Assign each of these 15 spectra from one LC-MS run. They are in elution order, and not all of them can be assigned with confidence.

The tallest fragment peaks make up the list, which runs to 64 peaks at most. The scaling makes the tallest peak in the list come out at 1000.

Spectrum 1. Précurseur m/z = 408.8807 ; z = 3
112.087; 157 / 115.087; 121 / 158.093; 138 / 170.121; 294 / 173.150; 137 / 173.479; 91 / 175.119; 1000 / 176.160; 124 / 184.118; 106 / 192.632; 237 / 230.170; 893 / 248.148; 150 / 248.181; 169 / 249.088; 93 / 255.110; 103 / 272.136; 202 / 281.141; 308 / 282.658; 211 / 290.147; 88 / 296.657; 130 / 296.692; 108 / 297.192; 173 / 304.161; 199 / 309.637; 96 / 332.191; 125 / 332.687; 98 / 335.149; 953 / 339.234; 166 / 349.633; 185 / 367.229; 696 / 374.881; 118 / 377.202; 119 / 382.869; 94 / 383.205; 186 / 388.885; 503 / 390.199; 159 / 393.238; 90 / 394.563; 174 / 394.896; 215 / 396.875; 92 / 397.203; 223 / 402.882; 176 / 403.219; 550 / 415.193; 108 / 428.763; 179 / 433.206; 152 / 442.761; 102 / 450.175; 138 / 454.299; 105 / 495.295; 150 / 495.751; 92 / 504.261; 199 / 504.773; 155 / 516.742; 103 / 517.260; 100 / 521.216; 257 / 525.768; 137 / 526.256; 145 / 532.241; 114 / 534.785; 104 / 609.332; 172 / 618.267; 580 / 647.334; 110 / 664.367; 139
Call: (tmt)-YRDDRDR
Conf.: toss-up, 60%
Ion assignments: 175.119 = y1, 230.170 = whole tag, 281.141 = y4 2+, 272.136 = y2-H2O, 402.882 = p-H2O 3+, 390.199 = b4 2+, 112.087 = imm. R-NH3, 664.367 = b3, 158.093 = y1-NH3, 525.768 = b6 2+, 647.334 = b3-NH3, 517.260 = b6-NH3 2+, 332.687 = b3 2+, 393.238 = b1, 290.147 = y2

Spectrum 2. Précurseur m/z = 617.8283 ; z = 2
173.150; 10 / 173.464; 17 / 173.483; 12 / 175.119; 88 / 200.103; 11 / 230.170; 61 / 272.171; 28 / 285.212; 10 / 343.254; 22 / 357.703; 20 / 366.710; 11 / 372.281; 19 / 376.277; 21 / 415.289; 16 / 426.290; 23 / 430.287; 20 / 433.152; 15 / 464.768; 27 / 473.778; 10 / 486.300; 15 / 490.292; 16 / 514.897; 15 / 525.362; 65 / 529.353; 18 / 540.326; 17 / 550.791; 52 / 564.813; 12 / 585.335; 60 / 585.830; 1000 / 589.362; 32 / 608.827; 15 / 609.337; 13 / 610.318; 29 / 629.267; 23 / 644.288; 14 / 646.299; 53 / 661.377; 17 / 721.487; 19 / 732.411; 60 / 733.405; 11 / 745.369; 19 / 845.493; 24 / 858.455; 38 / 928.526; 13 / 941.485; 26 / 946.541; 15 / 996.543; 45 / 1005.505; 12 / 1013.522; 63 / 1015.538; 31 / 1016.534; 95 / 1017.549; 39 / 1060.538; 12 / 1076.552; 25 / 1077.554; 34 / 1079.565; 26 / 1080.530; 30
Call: (tmt)-M(ox)LVPVC(cam)DR
Conf.: very likely, 90%
Modifications: a TMT 6/10/11-plex tag on the N-terminus, oxidation on M1 and carbamidomethylation on C6; Theoretical neutral mass: 1233.6413 Da
Ion assignments: 585.830 = p-CH4SO 2+, 175.119 = y1, 525.362 = b3-CH4SO, 230.170 = whole tag, 646.299 = y5, 996.543 = b7-CH4SO, 858.455 = y7, 589.362 = b3, 426.290 = b2-CH4SO, 629.267 = y5-NH3, 745.369 = y6, 721.487 = b5-CH4SO, 490.292 = b2, 608.827 = p-H2O 2+, 433.152 = y3-NH3, 1060.538 = b7

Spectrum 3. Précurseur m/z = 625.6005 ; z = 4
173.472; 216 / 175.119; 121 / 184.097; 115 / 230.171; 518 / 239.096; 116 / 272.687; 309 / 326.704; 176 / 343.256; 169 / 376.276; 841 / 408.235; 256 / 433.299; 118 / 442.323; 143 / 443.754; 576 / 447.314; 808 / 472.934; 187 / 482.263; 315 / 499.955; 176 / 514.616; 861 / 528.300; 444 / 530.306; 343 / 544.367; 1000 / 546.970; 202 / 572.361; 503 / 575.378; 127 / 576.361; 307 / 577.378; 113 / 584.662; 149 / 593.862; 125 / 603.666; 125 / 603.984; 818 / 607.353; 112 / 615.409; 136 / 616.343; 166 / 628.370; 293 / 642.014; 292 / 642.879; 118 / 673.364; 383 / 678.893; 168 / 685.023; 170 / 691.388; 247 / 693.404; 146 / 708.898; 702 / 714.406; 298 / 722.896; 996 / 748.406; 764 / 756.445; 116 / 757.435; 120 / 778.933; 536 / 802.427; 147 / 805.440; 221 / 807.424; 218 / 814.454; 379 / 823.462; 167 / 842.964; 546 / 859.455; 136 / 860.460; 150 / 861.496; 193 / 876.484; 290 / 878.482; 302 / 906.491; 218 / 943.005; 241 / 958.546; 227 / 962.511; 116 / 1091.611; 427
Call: (tmt)-RDDEK(tmt)EGGVPPLGDEAK(tmt)
Conf.: very likely, 90%
Modifications: a TMT 6/10/11-plex tag on the N-terminus, a TMT 6/10/11-plex tag on K5 and a TMT 6/10/11-plex tag on K17; Theoretical neutral mass: 2498.3585 Da
Ion assignments: 722.896 = b9 2+, 514.616 = b10 3+, 376.276 = y1, 447.314 = y2, 748.406 = y5, 230.171 = whole tag, 528.300 = y8 2+, 673.364 = b8 2+, 482.263 = b9 3+, 576.361 = y3, 642.014 = b14 3+, 876.484 = b12 2+, 691.388 = y4, 958.546 = y7, 546.970 = b11 3+, 861.496 = y6, 685.023 = b15 3+, 616.343 = b6 2+, 584.662 = b12 3+, 603.666 = b13 3+, 962.511 = b14 2+

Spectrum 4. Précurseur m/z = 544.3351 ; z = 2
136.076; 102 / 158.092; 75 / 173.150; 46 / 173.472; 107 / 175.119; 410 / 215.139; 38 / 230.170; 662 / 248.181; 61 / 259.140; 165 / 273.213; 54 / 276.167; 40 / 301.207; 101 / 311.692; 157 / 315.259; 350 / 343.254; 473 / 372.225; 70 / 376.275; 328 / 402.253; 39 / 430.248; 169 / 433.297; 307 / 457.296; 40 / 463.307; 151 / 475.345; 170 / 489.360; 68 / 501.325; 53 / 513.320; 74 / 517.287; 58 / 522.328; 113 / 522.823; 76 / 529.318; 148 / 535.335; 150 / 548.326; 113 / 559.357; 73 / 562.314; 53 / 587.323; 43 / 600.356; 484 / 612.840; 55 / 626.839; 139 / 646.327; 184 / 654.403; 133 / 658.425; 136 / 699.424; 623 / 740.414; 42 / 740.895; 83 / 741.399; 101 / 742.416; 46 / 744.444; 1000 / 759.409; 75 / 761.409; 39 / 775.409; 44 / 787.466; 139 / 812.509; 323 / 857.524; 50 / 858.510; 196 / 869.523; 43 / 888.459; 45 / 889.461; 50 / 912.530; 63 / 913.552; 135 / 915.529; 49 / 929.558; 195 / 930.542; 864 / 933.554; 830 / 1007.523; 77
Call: (tmt)-AEVAVLTR
Conf.: very likely, 90%
Modifications: a TMT 6/10/11-plex tag on the N-terminus; Theoretical neutral mass: 1086.6600 Da
Ion assignments: 230.170 = whole tag, 699.424 = b5, 600.356 = b4, 175.119 = y1, 812.509 = b6, 430.248 = b2, 259.140 = y2-NH3, 535.335 = p-H2O 2+, 529.318 = b3, 787.466 = y7, 658.425 = y6, 913.552 = b7, 301.207 = b1, 158.092 = y1-NH3, 559.357 = y5, 372.225 = y3-NH3, 273.213 = a1, 501.325 = a3, 276.167 = y2, 402.253 = a2

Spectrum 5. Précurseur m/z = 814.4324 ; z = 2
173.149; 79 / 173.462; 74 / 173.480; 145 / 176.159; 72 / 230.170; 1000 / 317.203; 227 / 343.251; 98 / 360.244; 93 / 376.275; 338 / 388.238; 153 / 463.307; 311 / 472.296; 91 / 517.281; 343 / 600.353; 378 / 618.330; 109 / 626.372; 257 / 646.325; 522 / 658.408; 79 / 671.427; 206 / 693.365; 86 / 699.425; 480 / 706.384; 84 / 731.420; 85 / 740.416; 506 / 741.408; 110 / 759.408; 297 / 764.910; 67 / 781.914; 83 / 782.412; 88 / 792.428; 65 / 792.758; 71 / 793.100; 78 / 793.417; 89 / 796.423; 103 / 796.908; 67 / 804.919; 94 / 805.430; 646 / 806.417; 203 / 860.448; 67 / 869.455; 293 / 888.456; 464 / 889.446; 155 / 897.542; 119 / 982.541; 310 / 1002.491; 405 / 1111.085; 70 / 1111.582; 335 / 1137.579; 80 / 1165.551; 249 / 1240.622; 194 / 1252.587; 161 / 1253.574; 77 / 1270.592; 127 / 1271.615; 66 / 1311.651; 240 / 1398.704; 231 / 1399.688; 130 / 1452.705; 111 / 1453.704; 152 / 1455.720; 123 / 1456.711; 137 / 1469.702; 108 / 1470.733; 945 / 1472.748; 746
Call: (tmt)-SAEELENYSK(tmt)
Conf.: near certain, 99%
Modifications: a TMT 6/10/11-plex tag on the N-terminus and a TMT 6/10/11-plex tag on K10; Theoretical neutral mass: 1626.8507 Da
Ion assignments: 230.170 = whole tag, 805.430 = p-H2O 2+, 646.325 = b4, 740.416 = y4, 888.456 = b6, 1002.491 = b7, 517.281 = b3, 376.275 = y1, 1111.582 = y7, 463.307 = y2, 982.541 = y6, 759.408 = b5, 869.455 = y5, 626.372 = y3, 1165.551 = b8, 1311.651 = y9, 317.203 = b1, 1240.622 = y8, 1252.587 = b9, 388.238 = b2, 618.330 = a4, 360.244 = a2

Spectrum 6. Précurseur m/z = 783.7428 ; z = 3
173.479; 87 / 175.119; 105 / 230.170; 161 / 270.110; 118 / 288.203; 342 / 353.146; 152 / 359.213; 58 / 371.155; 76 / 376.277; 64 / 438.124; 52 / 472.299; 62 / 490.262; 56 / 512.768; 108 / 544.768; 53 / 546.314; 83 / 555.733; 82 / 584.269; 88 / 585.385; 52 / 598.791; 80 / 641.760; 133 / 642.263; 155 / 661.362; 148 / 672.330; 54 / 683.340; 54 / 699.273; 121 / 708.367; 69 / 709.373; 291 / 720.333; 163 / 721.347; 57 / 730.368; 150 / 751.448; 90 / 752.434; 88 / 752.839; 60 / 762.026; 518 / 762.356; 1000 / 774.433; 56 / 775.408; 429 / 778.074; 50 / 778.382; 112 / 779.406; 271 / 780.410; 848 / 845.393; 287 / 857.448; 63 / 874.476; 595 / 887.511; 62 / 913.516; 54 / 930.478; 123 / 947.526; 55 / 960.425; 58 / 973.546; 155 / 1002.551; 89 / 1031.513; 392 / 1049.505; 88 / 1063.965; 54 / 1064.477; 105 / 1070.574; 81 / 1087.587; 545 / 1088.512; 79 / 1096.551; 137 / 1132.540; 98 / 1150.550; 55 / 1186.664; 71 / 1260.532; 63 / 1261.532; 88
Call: (tmt)-EILQAEAENC(cam)K(tmt)DSDLR
Conf.: likely, 75%
Ion assignments: 1031.513 = b14 2+, 288.203 = y2, 230.170 = whole tag, 930.478 = b12 2+, 175.119 = y1, 472.299 = b2, 359.213 = b1, 490.262 = y4, 913.516 = b6, 683.340 = y9 2+, 585.385 = b3, 778.074 = p-NH3 3+

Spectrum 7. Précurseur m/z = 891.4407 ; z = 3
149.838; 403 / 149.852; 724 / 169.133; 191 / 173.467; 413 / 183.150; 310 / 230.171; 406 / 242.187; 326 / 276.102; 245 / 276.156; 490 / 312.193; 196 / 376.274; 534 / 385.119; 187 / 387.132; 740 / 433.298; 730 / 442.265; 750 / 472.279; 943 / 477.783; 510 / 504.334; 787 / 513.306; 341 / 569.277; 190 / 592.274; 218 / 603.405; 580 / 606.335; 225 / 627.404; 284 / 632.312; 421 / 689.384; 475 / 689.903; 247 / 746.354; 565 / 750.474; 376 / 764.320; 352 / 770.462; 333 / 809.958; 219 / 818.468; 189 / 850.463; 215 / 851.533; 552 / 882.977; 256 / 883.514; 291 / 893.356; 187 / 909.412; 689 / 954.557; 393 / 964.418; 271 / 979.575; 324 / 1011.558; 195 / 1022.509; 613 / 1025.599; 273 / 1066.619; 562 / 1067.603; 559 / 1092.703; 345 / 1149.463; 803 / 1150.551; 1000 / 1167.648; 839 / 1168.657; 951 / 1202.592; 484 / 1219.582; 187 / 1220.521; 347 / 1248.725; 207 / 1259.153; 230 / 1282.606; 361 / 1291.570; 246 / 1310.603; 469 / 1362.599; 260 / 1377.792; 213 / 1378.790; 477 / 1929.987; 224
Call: (tmt)-LAAAAGQAAAGEVAAAGQAEGDESGGSR
Conf.: very likely, 90%
Modifications: a TMT 6/10/11-plex tag on the N-terminus; Theoretical neutral mass: 2671.3001 Da
Ion assignments: 1149.463 = y12, 230.171 = whole tag, 954.557 = b9, 764.320 = y8, 1220.521 = y13, 883.514 = b8, 627.404 = b5, 1025.599 = b10, 1362.599 = y15, 1291.570 = y14, 592.274 = y6, 893.356 = y9

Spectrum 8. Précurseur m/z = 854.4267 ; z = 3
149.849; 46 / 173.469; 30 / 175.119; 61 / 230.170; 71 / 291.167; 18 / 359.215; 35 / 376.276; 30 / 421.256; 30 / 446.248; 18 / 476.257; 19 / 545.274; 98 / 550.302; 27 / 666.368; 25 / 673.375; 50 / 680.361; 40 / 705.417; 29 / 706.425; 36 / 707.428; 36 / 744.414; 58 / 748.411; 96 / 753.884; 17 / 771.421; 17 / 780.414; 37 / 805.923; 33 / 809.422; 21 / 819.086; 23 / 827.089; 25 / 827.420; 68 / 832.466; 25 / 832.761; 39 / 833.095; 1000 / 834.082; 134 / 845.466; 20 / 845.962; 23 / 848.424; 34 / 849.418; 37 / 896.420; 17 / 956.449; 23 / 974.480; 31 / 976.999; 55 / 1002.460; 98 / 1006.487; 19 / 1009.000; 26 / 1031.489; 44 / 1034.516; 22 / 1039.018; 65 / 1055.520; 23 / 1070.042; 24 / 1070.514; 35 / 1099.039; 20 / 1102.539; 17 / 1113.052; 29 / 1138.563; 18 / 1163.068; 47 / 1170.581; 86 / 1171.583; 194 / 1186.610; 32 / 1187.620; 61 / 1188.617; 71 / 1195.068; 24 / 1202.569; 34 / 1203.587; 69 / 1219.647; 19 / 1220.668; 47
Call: (tmt)-EADVNEDK(tmt)M(ox)VNYEEFVR
Conf.: near certain, 99%
Modifications: a TMT 6/10/11-plex tag on the N-terminus, a TMT 6/10/11-plex tag on K8 and oxidation on M9; Theoretical neutral mass: 2560.2521 Da
Ion assignments: 833.095 = p-CH4SO 3+, 545.274 = b3, 1002.460 = b7, 748.411 = y10-CH4SO 2+, 230.170 = whole tag, 175.119 = y1, 976.999 = y14-CH4SO 2+, 680.361 = b8 2+, 780.414 = y10 2+, 359.215 = b1, 848.424 = p-H2O 3+, 1202.569 = y9, 421.256 = y3, 550.302 = y4, 1009.000 = y14 2+, 956.449 = y7, 1055.520 = y8, 1006.487 = b13 2+, 1138.563 = y9-CH4SO, 753.884 = b9 2+

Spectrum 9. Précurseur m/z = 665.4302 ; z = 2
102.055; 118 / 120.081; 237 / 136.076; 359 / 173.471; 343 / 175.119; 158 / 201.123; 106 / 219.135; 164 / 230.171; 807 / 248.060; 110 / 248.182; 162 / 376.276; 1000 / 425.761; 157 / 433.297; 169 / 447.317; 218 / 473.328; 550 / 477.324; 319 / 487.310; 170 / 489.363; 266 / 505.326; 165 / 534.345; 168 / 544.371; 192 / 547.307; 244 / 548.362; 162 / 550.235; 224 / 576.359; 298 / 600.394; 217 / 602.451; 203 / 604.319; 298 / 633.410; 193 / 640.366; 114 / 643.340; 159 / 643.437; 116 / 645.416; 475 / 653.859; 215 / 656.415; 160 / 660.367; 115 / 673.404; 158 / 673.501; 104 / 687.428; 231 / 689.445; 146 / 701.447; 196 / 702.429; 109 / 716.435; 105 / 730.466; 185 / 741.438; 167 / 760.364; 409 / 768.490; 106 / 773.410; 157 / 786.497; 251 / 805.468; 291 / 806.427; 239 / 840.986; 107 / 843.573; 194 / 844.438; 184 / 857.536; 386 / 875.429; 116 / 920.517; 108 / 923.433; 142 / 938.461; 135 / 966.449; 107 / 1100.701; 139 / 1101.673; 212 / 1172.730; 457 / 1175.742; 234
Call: (tmt)-GSILSVAPK(tmt)
Conf.: very likely, 90%
Modifications: a TMT 6/10/11-plex tag on the N-terminus and a TMT 6/10/11-plex tag on K9; Theoretical neutral mass: 1328.8433 Da
Ion assignments: 376.276 = y1, 230.171 = whole tag, 473.328 = y2, 857.536 = b7, 786.497 = b6, 687.428 = b5, 600.394 = b4, 544.371 = y3, 730.466 = y5, 487.310 = b3, 643.437 = y4, 768.490 = b6-H2O

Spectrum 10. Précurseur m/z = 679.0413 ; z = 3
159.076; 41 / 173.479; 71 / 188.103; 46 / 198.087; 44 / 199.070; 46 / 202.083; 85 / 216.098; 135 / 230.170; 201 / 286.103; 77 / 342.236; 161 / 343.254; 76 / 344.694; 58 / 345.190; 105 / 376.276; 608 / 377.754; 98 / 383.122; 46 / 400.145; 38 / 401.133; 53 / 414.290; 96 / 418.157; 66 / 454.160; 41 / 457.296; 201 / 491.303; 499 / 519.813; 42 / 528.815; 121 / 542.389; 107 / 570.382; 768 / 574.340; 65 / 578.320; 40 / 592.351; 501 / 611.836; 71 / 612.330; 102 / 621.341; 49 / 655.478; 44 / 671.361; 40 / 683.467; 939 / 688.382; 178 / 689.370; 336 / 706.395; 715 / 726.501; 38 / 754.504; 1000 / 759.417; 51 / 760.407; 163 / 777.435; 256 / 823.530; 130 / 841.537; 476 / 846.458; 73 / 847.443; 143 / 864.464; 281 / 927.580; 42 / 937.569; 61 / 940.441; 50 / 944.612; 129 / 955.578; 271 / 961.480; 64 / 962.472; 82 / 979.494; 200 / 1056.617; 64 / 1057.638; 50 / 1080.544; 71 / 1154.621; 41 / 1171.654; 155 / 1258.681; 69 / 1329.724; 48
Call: (tmt)-INILASNTDSANTDK(tmt)
Conf.: near certain, 99%
Modifications: a TMT 6/10/11-plex tag on the N-terminus and a TMT 6/10/11-plex tag on K15; Theoretical neutral mass: 2034.0999 Da
Ion assignments: 754.504 = b5, 683.467 = b4, 570.382 = b3, 706.395 = y4, 376.276 = y1, 592.351 = y3, 491.303 = y2, 841.537 = b6, 689.370 = y4-NH3, 864.464 = y6, 955.578 = b7, 777.435 = y5, 230.170 = whole tag, 457.296 = b2, 979.494 = y7, 688.382 = y4-H2O, 760.407 = y5-NH3, 1171.654 = b9, 847.443 = y6-NH3, 216.098 = int. NT, 823.530 = b6-H2O, 542.389 = a3, 345.190 = y4-NH3 2+, 202.083 = int. SN, 962.472 = y7-NH3, 343.254 = b1, 846.458 = y6-H2O, 1080.544 = y8, 1258.681 = b10, 418.157 = int. SNTD, 574.340 = y3-H2O, 961.480 = y7-H2O, 1056.617 = b8, 937.569 = b7-H2O, 344.694 = y4-H2O 2+, 759.417 = y5-H2O, 1329.724 = b11, 188.103 = int. NT-CO, 198.087 = int. NT-H2O, 927.580 = a7, 1154.621 = b9-NH3, 159.076 = int. AS

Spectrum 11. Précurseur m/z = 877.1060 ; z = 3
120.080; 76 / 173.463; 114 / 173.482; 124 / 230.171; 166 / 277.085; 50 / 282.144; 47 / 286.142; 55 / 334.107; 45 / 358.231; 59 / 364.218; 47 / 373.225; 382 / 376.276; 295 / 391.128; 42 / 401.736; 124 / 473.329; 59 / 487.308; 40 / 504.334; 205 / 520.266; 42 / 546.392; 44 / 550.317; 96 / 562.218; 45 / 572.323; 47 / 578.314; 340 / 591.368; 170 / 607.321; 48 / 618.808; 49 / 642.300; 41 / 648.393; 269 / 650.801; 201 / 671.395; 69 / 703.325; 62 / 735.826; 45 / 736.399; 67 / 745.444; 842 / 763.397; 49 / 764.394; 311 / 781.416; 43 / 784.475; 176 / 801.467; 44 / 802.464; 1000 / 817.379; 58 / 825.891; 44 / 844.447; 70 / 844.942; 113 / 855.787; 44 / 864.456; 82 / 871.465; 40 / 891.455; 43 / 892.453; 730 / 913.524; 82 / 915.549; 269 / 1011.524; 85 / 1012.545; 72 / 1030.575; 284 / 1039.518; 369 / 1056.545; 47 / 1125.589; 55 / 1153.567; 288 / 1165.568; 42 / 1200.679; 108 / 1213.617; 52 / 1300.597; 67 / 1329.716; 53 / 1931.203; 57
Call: (tmt)-QGYWQFNM(ox)EGLDLGPGSQK(tmt)
Conf.: near certain, 99%
Modifications: a TMT 6/10/11-plex tag on the N-terminus, oxidation on M8 and a TMT 6/10/11-plex tag on K19; Theoretical neutral mass: 2628.3048 Da
Ion assignments: 802.464 = y6, 745.444 = y5, 892.453 = b5, 373.225 = y5 2+, 1039.518 = b6, 578.314 = b3, 764.394 = b4, 376.276 = y1, 1153.567 = b7, 1030.575 = y8, 648.393 = y4, 915.549 = y7, 504.334 = y2, 591.368 = y3, 230.171 = whole tag, 401.736 = y6 2+, 1200.679 = y10, 550.317 = a3, 1011.524 = a6, 864.456 = a5, 120.080 = imm. F, 736.399 = a4, 1300.597 = b8, 358.231 = b1, 286.142 = int. GLD, 1329.716 = y11, 277.085 = int. M(ox)E, 364.218 = y5-H2O 2+, 334.107 = int. M(ox)EG, 391.128 = int. NM(ox)E, 487.308 = y2-NH3

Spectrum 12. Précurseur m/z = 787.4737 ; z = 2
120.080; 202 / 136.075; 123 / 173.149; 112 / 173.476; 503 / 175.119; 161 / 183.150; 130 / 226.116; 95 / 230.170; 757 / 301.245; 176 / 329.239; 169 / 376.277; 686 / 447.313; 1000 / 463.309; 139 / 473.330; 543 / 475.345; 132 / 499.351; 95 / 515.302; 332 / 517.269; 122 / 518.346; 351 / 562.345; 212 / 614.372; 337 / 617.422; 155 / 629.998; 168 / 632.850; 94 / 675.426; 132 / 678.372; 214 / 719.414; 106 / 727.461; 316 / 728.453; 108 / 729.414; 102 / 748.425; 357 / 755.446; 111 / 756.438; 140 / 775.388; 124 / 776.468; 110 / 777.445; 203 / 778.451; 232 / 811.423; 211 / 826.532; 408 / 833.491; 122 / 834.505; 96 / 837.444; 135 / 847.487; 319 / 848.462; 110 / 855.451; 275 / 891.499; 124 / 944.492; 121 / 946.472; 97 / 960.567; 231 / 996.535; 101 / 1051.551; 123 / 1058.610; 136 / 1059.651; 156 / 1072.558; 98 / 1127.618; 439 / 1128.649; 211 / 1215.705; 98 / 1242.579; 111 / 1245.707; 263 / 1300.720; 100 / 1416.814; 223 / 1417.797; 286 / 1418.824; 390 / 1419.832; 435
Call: (tmt)-VGEVLVWDAK(tmt)
Conf.: near certain, 99%
Modifications: a TMT 6/10/11-plex tag on the N-terminus and a TMT 6/10/11-plex tag on K10; Theoretical neutral mass: 1572.9281 Da
Ion assignments: 447.313 = y2, 230.170 = whole tag, 376.277 = y1, 1127.618 = b8, 826.532 = b6, 748.425 = y4, 614.372 = b4, 515.302 = b3, 847.487 = y5, 727.461 = b5, 1245.707 = y9, 778.451 = p-H2O 2+, 960.567 = y6, 562.345 = y3, 301.245 = a1, 329.239 = b1, 1059.651 = y7

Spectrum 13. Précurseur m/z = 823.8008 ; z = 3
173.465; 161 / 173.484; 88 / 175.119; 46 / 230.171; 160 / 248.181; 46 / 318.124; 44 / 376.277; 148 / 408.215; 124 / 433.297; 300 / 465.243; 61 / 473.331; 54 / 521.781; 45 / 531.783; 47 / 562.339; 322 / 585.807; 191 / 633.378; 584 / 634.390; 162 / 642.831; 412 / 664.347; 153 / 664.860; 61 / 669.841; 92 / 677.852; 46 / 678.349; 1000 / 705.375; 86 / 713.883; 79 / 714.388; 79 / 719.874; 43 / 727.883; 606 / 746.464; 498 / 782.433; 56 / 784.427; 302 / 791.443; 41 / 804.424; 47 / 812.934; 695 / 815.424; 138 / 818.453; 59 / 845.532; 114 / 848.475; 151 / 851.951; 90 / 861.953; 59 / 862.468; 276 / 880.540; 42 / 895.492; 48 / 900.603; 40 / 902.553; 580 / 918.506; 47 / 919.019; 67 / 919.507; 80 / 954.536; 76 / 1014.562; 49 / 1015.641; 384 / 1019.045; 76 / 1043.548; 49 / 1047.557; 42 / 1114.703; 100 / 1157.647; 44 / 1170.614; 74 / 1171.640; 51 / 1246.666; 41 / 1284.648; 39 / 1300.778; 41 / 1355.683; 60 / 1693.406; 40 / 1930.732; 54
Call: (tmt)-RQEGDNIQNAVLGVIAEGK(tmt)
Conf.: near certain, 99%
Modifications: a TMT 6/10/11-plex tag on the N-terminus and a TMT 6/10/11-plex tag on K19; Theoretical neutral mass: 2468.3753 Da
Ion assignments: 678.349 = b10 2+, 812.934 = b13 2+, 727.883 = b11 2+, 633.378 = y4, 902.553 = y7, 746.464 = y5, 642.831 = b9 2+, 1015.641 = y8, 562.339 = y3, 784.427 = b12 2+, 433.297 = y2, 862.468 = b14 2+, 585.807 = b8 2+, 230.171 = whole tag, 376.277 = y1, 815.424 = b5, 408.215 = b5 2+, 845.532 = y6, 1114.703 = y9, 669.841 = b10-NH3 2+, 1019.045 = b17 2+, 954.536 = b16 2+, 1170.614 = b8, 919.019 = b15 2+, 465.243 = b6 2+, 1355.683 = b10, 804.424 = b13-NH3 2+, 521.781 = b7 2+, 1047.557 = b18 2+, 1284.648 = b9

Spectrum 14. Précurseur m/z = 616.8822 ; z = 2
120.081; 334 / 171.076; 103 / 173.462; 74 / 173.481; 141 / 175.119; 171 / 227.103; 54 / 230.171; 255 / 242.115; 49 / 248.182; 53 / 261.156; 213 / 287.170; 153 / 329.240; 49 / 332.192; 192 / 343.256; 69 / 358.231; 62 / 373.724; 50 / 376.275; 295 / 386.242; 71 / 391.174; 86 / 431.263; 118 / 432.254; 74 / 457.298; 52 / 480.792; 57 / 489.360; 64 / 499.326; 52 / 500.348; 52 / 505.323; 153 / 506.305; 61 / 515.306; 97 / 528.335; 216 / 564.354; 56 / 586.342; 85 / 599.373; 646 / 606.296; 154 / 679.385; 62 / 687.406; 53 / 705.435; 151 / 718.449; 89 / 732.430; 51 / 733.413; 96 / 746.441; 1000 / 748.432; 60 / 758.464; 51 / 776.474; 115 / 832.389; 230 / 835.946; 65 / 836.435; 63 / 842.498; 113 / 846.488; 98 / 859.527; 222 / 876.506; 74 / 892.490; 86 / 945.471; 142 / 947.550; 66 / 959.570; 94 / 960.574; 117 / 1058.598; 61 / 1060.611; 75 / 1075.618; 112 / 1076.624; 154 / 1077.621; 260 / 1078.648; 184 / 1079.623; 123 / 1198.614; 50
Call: (tmt)-QVFELLVR
Conf.: very likely, 90%
Modifications: a TMT 6/10/11-plex tag on the N-terminus; Theoretical neutral mass: 1231.7491 Da
Ion assignments: 120.081 = imm. F, 230.171 = whole tag, 175.119 = y1, 776.474 = y6, 846.488 = b5, 733.413 = b4, 959.570 = b6, 358.231 = b1, 457.298 = b2, 500.348 = y4, 758.464 = y6-H2O

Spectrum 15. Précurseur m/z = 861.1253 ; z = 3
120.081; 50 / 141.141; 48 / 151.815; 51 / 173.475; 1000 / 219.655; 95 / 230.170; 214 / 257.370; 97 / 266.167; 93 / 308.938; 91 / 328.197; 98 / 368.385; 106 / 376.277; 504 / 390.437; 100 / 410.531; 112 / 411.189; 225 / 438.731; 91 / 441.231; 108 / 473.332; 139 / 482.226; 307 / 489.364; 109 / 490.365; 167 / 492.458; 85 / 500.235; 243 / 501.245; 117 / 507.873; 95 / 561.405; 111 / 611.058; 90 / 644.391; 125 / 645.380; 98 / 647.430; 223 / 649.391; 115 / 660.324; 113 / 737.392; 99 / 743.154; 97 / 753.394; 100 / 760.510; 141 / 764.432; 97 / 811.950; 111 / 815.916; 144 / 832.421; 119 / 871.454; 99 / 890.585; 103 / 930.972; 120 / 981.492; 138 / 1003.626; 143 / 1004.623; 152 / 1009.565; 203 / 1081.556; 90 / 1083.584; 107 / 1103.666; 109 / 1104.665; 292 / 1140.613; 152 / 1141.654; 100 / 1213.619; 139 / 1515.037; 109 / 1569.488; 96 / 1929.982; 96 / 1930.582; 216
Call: no confident match

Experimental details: The material is from Chlamydomonas reinhardtii. Experimental condition: material: extracellular vesicles from culture medium. Cleavage enzyme: trypsin. Acquired on Orbitrap Fusion with HCD.